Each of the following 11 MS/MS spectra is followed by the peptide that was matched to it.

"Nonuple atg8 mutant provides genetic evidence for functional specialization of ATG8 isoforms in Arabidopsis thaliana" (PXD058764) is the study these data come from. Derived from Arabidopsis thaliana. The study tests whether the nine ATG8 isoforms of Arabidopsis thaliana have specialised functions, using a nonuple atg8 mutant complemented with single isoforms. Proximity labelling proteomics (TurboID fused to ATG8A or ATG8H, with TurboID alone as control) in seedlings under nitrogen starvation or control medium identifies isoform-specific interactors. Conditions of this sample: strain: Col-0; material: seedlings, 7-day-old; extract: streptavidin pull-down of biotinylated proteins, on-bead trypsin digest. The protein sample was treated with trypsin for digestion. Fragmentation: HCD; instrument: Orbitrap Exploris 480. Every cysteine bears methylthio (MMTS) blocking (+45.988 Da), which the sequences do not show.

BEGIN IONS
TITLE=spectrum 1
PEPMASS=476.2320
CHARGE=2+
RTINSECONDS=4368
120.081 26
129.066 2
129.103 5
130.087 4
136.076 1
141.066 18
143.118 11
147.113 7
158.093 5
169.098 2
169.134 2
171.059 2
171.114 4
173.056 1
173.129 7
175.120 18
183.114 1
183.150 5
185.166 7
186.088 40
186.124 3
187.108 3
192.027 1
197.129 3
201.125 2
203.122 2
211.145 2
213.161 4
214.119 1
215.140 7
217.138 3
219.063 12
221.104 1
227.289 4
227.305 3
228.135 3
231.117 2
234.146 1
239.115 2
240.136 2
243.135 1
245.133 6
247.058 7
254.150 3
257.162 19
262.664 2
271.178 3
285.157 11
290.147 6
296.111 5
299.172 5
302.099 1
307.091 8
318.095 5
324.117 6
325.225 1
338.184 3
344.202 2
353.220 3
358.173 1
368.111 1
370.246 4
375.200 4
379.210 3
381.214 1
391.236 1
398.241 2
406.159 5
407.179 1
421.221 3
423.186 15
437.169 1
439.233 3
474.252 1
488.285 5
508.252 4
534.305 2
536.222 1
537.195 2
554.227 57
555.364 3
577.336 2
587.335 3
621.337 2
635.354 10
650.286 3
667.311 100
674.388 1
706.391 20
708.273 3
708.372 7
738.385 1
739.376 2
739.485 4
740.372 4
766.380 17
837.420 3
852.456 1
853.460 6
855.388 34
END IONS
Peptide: GGAVLMVCR
Match probability: 99%
Lower-ranked matches: none close
Mods: only the fixed ones | Elemental formula: C38H70N12O10S3
Assignments:
mz,ion
129.066,internal GA
143.118,internal AV-CO
158.093,a3
171.114,internal AV
175.120,y1
185.166,internal VL-CO
186.088,b3
203.122,internal MV-CO
213.161,internal VL
217.138,internal LM-CO
228.135,internal GAV
231.117,internal MV
245.133,internal LM
257.162,a4
285.157,b4
307.091,y2-NH3
324.117,y2
344.202,internal VLM
370.246,a5
398.241,b5
406.159,y3-NH3
423.186,y3
537.195,y4-NH3
554.227,y4
650.286,y5-NH3
667.311,y5
766.380,y6
837.420,y7

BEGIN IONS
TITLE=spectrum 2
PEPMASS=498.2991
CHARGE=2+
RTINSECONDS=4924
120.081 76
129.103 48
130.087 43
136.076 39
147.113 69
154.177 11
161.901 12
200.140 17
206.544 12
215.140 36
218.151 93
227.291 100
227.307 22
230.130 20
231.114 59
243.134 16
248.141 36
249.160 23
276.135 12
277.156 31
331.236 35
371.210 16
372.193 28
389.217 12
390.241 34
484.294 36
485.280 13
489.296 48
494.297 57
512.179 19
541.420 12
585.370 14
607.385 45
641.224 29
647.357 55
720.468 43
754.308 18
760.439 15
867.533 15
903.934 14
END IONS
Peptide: QFLLYIAK
Match probability: 99%
Lower-ranked matches: none close
Mods: none | Elemental formula: C50H78N10O11
Assignments:
mz,ion
120.081,F immonium
129.103,y1-H2O
130.087,y1-NH3
136.076,Y immonium
147.113,y1
200.140,y2-H2O
218.151,y2
248.141,a2
249.160,internal LY-CO
276.135,b2
277.156,internal LY
331.236,y3
371.210,b3-H2O
372.193,b3-NH3
389.217,b3
390.241,internal LLY
484.294,b4-H2O
485.280,b4-NH3
489.296,prec-H2O++
494.297,y4
607.385,y5
647.357,b5-H2O
720.468,y6
760.439,b6-H2O
867.533,y7

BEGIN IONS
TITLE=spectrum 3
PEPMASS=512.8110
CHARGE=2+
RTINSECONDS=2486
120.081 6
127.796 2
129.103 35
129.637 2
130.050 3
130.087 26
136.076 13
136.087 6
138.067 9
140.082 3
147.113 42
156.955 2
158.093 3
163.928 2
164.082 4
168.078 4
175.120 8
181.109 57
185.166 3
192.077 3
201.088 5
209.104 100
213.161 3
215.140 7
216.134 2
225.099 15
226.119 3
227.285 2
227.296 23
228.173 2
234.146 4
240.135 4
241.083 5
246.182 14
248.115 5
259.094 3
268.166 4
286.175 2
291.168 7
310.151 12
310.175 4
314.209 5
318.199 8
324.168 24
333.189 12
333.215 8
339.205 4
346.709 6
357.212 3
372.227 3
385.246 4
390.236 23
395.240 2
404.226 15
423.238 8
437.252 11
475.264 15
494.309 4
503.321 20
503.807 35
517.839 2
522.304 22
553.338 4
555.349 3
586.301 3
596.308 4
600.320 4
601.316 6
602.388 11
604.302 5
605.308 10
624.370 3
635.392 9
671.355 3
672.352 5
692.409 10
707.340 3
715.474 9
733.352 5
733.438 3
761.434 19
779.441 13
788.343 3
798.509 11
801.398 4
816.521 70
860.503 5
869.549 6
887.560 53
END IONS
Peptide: HATLVLGSVK
Match probability: 99%
Lower-ranked matches: none close
Mods: none | Elemental formula: C46H81N13O13
Assignments:
mz,ion
129.103,y1-H2O
130.087,y1-NH3
147.113,y1
181.109,a2
185.166,internal LV-CO
209.104,b2
213.161,internal LV
215.140,internal TL
228.173,y2-H2O
246.182,y2
268.166,internal ATL-H2O
286.175,internal ATL
310.151,b3
314.209,internal TLV
318.199,b6++
333.215,y3
346.709,b7++
357.212,internal VLGS
372.227,y4-H2O
385.246,internal ATLV
390.236,y4
395.240,a4
423.238,b4
494.309,a5
503.321,y5
503.807,prec-H2O++
522.304,b5
602.388,y6
635.392,b6
692.409,b7
715.474,y7
761.434,b8-H2O
779.441,b8
798.509,y8-H2O
816.521,y8
860.503,b9-H2O
869.549,y9-H2O
887.560,y9

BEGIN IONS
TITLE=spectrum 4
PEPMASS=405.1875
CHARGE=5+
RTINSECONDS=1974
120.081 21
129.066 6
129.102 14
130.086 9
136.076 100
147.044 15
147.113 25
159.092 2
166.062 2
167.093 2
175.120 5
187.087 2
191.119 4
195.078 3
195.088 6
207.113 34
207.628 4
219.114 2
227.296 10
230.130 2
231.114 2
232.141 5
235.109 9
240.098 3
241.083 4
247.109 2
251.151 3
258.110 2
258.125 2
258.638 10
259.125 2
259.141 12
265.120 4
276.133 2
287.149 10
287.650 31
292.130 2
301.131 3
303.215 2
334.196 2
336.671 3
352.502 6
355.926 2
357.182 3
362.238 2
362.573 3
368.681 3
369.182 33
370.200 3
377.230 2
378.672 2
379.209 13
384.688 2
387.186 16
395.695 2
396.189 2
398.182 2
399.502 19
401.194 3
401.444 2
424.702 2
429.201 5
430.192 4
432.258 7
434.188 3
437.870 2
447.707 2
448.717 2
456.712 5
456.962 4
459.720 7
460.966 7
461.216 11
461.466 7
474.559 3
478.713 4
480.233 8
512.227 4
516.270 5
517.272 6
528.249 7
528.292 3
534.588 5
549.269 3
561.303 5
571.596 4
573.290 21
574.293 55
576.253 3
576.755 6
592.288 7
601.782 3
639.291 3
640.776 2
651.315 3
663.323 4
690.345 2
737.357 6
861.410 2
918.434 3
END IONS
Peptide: YEQYHVFHGGNEEERK
Match probability: 99%
Lower-ranked matches: none close
Mods: none | Elemental formula: C89H124N26O29
Assignments:
mz,ion
120.081,F immonium
129.102,y1-H2O
130.086,y1-NH3
136.076,Y immonium
147.113,y1
207.628,y3-H2O++
265.120,a2
303.215,y2
336.671,y5-H2O++
352.502,y9+++
432.258,y3
459.720,y8++
480.233,y12+++
528.249,y9++
534.588,y13+++
561.303,y4
601.782,y10++
651.315,y11++
690.345,y5
861.410,y7
918.434,y8

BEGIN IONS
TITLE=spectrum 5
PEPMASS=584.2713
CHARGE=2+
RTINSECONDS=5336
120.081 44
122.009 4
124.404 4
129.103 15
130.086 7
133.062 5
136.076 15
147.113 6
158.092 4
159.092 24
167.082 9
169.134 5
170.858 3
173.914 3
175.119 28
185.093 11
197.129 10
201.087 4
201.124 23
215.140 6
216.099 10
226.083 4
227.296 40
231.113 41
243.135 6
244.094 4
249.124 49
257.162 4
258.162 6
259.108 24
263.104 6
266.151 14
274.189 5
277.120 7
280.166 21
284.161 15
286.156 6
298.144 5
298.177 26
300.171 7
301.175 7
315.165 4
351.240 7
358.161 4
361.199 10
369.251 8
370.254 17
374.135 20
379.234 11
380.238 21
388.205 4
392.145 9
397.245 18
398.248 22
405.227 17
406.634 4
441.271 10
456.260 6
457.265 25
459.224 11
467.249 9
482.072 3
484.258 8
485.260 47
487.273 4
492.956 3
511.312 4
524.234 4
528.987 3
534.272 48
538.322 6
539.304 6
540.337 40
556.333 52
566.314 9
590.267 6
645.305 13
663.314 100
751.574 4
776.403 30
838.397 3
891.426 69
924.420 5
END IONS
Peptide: EFDIEEMVR
Match probability: 99%
Lower-ranked matches: none close
Mods: none | Elemental formula: C50H78N12O18S
Assignments:
mz,ion
120.081,F immonium
158.092,y1-NH3
175.119,y1
249.124,a2
257.162,y2-NH3
259.108,b2-H2O
274.189,y2
277.120,b2
358.161,internal DIE
374.135,b3-H2O
388.205,y3-NH3
392.145,b3
405.227,y3
534.272,y4
645.305,y5-H2O
663.314,y5
776.403,y6
891.426,y7

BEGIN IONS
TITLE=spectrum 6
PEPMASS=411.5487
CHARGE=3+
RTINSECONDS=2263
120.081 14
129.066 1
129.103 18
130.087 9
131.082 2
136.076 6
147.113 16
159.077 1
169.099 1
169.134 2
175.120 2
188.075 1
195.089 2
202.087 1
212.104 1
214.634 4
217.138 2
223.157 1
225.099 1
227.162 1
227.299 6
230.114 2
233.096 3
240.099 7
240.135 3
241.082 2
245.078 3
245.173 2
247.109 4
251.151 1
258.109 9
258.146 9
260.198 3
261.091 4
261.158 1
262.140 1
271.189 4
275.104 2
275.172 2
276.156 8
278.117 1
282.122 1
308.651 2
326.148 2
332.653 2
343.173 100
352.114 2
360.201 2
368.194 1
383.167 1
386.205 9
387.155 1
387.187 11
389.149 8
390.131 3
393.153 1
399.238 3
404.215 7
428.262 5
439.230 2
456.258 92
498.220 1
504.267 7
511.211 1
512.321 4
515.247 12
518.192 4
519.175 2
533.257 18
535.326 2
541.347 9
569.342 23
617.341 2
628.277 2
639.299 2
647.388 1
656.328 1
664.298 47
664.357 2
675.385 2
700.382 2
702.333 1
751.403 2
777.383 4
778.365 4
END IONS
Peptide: RADIIMEQEK
Match probability: 99%
Lower-ranked matches: none close
Mods: none | Elemental formula: C51H89N15O18S
Assignments:
mz,ion
129.103,y1-H2O
130.087,y1-NH3
147.113,y1
230.114,internal EQ-CO
233.096,internal ME-CO
240.099,internal EQ-H2O
258.109,internal EQ
258.146,y2-H2O
261.091,internal ME
276.156,y2
326.148,b3-NH3
332.653,y5++
343.173,b3
386.205,y3-H2O
387.155,internal EQE
387.187,y3-NH3
389.149,internal MEQ
404.215,y3
428.262,a4
439.230,b4-NH3
456.258,b4
515.247,y4-H2O
518.192,internal MEQE
533.257,y4
541.347,a5
569.342,b5
664.298,y5
700.382,b6
777.383,y6

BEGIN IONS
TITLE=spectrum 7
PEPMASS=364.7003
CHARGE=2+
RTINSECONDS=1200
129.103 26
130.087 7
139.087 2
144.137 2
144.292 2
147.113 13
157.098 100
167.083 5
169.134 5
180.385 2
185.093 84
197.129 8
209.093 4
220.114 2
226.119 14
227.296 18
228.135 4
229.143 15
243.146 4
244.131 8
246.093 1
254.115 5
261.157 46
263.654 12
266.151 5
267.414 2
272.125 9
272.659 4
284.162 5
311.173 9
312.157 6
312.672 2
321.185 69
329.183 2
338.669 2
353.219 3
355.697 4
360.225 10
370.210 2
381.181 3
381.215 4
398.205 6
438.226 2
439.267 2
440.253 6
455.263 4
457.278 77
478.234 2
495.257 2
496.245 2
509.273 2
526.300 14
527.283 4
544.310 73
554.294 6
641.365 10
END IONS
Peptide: SPSPVNK
Match probability: 99%
Lower-ranked matches: none close
Mods: none | Elemental formula: C31H53N9O11
Assignments:
mz,ion
129.103,y1-H2O
130.087,y1-NH3
147.113,y1
157.098,a2
167.083,b2-H2O
169.134,internal PV-CO
185.093,b2
197.129,internal PV
229.143,y4++
243.146,y2-H2O
244.131,a3
254.115,b3-H2O
261.157,y2
263.654,y5-H2O++
266.151,internal SPV-H2O
272.125,b3
272.659,y5++
284.162,internal SPV
311.173,internal PVN
312.672,y6-NH3++
321.185,y6++
355.697,prec-H2O++
360.225,y3
381.215,internal PSPV
398.205,internal SPVN
439.267,y4-H2O
440.253,y4-NH3
457.278,y4
495.257,internal PSPVN
526.300,y5-H2O
527.283,y5-NH3
544.310,y5
641.365,y6

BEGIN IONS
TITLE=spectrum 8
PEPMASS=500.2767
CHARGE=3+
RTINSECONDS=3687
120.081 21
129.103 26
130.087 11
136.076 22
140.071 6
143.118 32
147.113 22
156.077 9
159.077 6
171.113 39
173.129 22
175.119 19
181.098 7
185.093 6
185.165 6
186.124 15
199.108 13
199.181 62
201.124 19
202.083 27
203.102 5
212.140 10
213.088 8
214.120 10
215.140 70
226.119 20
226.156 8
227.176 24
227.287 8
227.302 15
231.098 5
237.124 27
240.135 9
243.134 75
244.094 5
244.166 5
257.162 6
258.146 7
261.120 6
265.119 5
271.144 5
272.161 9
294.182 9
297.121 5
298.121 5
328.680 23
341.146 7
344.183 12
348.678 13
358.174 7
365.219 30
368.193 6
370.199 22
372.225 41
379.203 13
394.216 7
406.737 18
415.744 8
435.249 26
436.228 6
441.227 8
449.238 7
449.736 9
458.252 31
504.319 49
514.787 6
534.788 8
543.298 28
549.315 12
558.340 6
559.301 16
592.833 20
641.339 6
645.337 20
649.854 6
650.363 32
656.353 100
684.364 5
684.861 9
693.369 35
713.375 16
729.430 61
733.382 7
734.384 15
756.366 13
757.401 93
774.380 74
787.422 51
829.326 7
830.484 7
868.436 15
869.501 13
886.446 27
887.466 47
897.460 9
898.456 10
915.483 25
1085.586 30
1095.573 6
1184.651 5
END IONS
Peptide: ISNVGLQHTLNFR
Match probability: 99%
Lower-ranked matches: none close
Mods: none | Elemental formula: C66H107N21O19
Assignments:
mz,ion
120.081,F immonium
173.129,a2
175.119,y1
201.124,b2
358.174,internal SNVG
394.216,y6++
436.228,y3
449.238,y7-H2O++
449.736,y7-NH3++
514.787,y8++
534.788,y9-NH3++
543.298,y9++
549.315,y4
592.833,y10++
641.339,y11-NH3++
649.854,y11++
650.363,y5
684.364,y12-H2O++
684.861,y12-NH3++
693.369,y12++
787.422,y6
898.456,y7-NH3
915.483,y7
1085.586,y9
1184.651,y10

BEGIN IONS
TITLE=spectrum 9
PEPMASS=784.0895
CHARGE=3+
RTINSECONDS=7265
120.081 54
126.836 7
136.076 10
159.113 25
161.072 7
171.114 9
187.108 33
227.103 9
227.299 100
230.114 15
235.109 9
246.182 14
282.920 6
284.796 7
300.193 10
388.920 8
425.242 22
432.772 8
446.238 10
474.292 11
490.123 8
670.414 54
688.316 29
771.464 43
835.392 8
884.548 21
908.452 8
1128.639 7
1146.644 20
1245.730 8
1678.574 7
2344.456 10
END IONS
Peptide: SVLGFQPTTSSVDFLTPVLDVK
Match probability: 90%
Lower-ranked matches: none close
Mods: none | Elemental formula: C108H172N24O34
Assignments:
mz,ion
120.081,F immonium
159.113,a2
171.114,internal LG
187.108,b2
246.182,y2
300.193,b3
425.242,internal PVLD
446.238,internal LGFQ
474.292,y4
670.414,y6
771.464,y7
884.548,y8
1128.639,y10-H2O
1146.644,y10

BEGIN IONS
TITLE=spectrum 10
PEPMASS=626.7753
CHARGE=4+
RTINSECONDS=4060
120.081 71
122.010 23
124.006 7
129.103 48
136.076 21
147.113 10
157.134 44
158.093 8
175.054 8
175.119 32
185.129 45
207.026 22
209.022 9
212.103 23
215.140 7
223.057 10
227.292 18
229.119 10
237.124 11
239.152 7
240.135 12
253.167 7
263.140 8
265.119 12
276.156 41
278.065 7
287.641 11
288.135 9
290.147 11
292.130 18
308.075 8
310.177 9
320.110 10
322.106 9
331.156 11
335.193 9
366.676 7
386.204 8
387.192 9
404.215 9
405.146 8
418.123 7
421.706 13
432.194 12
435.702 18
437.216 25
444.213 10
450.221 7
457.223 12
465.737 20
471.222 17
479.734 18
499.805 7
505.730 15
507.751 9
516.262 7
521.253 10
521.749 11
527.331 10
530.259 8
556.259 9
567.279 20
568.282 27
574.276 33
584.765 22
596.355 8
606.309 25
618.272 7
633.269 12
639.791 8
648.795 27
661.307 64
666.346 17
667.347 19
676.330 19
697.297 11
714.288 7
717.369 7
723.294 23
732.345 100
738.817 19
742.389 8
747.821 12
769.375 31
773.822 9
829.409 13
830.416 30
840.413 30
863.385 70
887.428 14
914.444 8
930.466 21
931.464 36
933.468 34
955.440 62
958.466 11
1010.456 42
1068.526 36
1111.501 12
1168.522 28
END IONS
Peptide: LRKECPNATCGAGTFMASHFDR
Match probability: 99%
Lower-ranked matches: none close
Mods: only the fixed ones | Elemental formula: C103H162N32O31S5
Assignments:
mz,ion
120.081,F immonium
158.093,y1-NH3
175.119,y1
207.026,internal CG
212.103,internal PN
253.167,b2-NH3
278.065,internal CGA
287.641,y4++
290.147,y2
308.075,internal TCG
331.156,y5++
366.676,y6++
387.192,b6++
432.194,y7++
435.702,b7-NH3++
437.216,y3
444.213,b7++
471.222,b8-NH3++
479.734,b8++
505.730,y8++
521.253,b9-H2O++
521.749,b9-NH3++
527.331,b4
530.259,b9++
556.259,y9++
574.276,y4
584.765,y10++
633.269,b11++
639.791,y12-H2O++
648.795,y12++
661.307,y5
676.330,b5
697.297,b13++
714.288,y13-H2O++
723.294,y13++
732.345,y6
738.817,b14-H2O++
747.821,b14++
773.822,y14++
863.385,y7
887.428,b7
930.466,a8
958.466,b8
1010.456,y8
1111.501,y9
1168.522,y10

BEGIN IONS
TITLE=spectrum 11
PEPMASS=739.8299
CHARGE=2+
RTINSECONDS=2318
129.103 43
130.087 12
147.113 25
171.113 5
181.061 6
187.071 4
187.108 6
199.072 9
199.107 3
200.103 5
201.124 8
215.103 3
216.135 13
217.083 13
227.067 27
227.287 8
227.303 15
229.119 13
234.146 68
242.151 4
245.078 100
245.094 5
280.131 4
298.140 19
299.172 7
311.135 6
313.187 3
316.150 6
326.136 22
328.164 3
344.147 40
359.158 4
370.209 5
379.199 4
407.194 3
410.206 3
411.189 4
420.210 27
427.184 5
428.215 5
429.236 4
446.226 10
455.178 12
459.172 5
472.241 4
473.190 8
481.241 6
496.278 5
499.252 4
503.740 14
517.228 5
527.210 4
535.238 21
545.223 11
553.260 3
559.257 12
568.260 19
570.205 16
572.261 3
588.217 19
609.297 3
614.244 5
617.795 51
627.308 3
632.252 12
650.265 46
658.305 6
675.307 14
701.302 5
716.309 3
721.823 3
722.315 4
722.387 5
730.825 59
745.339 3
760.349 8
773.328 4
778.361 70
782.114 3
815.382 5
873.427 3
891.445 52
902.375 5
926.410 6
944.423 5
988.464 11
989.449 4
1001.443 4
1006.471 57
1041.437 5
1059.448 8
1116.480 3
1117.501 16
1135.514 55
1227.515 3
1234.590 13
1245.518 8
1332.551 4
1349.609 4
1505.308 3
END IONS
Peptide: EDVEDIKDDGESK
Match probability: 99%
Lower-ranked matches: none close
Mods: none | Elemental formula: C59H95N15O29
Assignments:
mz,ion
129.103,y1-H2O
130.087,y1-NH3
147.113,y1
187.071,internal GE
187.108,internal DV-CO
201.124,internal VE-CO
215.103,internal DV
216.135,y2-H2O
217.083,a2
227.067,b2-H2O
229.119,internal VE
234.146,y2
245.078,b2
316.150,a3
326.136,b3-H2O
344.147,b3
359.158,internal KDD
420.210,y4
446.226,y8++
455.178,b4-H2O
459.172,internal DVED
472.241,internal DIKD
473.190,b4
503.740,y9++
517.228,y5-H2O
535.238,y5
559.257,y10-H2O++
568.260,y10++
570.205,b5-H2O
588.217,b5
617.795,y11++
632.252,y6-H2O
650.265,y6
675.307,y12++
701.302,b6
730.825,prec-H2O++
760.349,y7-H2O
778.361,y7
873.427,y8-H2O
891.445,y8
926.410,b8-H2O
944.423,b8
988.464,y9-H2O
989.449,y9-NH3
1006.471,y9
1041.437,b9-H2O
1059.448,b9
1116.480,b10
1117.501,y10-H2O
1135.514,y10
1227.515,b11-H2O
1234.590,y11
1245.518,b11
1332.551,b12
1349.609,y12